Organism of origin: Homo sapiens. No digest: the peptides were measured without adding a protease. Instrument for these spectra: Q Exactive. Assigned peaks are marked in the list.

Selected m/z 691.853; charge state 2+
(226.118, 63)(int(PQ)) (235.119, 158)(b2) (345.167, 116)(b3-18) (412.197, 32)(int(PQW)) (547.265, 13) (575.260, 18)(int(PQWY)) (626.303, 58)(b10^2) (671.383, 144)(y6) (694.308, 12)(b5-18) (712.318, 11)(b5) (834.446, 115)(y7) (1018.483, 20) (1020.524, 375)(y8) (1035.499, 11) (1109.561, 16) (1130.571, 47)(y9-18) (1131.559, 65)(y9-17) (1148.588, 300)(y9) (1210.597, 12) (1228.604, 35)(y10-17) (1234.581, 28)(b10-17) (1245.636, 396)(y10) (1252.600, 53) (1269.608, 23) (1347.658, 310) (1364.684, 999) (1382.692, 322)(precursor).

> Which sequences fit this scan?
{"HPQWYPARQSL": "high, 99%"}

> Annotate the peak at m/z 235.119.
The peak at m/z 235.119 is assigned to b2, which represents the first 2 residues (HP), charge 1+.

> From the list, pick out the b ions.
b2, b5 and b10.

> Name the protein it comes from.
Very-long-chain enoyl-CoA reductase (TECR, Q9NZ01), residues 40 to 50.